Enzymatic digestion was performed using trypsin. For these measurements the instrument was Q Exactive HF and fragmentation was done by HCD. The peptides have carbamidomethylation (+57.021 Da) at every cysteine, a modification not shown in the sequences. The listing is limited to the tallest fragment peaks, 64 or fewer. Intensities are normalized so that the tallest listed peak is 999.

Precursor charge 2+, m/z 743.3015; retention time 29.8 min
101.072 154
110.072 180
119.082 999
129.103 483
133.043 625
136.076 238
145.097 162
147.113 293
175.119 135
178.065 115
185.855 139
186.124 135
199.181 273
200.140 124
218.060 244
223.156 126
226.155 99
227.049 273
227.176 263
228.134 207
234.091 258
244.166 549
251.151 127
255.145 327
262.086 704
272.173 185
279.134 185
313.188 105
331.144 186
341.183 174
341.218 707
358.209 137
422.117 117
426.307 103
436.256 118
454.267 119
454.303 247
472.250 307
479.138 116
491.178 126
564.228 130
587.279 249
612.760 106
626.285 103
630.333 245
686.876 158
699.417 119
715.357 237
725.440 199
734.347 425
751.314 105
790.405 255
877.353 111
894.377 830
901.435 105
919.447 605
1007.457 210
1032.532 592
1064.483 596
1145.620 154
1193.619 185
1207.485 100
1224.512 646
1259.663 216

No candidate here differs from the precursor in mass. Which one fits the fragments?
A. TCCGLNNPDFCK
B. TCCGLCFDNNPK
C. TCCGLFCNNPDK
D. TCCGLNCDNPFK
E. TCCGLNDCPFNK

B, namely TCCGLCFDNNPK. A count of matched b and y ions gives 9 for A, 14 for B, 10 for C, 9 for D and 9 for E.

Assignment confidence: almost certain, 99%
Peak annotations: y7 = 894.377; b2 = 262.086; y10 = 1224.512; C(cam) immonium = 133.043; y9 = 1064.483; y2 = 244.166; y1-H2O = 129.103; y6 = 734.347; y4 = 472.250; y1 = 147.113; a2 = 234.091; y5 = 587.279; y8 = 1007.457; internal-CGL = 331.144; y3-NH3 = 341.183; y3 = 358.209; internal-CCGL = 491.178; b3 = 422.117; b4 = 479.138; y7-NH3 = 877.353; y10++ = 612.760; y10-NH3 = 1207.485; y2-H2O = 226.155